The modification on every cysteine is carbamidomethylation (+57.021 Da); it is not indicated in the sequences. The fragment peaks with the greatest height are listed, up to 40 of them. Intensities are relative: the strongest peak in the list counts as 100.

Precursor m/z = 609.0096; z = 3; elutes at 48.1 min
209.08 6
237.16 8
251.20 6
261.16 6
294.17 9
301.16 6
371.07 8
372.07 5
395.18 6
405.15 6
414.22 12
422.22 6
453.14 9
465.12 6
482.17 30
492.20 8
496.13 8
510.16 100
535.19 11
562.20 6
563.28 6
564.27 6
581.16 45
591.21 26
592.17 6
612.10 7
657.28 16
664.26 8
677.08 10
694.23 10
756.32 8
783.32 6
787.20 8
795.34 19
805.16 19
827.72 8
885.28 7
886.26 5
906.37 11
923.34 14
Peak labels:
m/z 301.16: y3 +D[Dehydrated]GK
m/z 414.22: y4 +L
m/z 657.28: y7 +GSV
m/z 756.32: y8 +V
m/z 885.28: y9 +E
m/z 664.26: y13^2+
m/z 612.10: b5
m/z 371.07: b6^2+ +Q
m/z 535.19: b9^2+ +SLE
m/z 496.13: y5-17
m/z 482.17: b4-17
m/z 886.26: y9 13C
Rank 1: KQELLQSLEVGSVLD[Dehydrated]GK
Confidence: leaning

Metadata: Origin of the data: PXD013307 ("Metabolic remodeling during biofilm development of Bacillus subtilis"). The origin of the sample is Bacillus subtilis subsp. subtilis NCIB 3610 = ATCC 6051 = DSM 10. Recorded for this sample: strain: NCIB 3610; material: pellicle biofilm cells; time: 28 h. For digestion, trypsin was used. Precursors were fragmented using HCD. The fragment scans are low resolution (about ±0.5 m/z).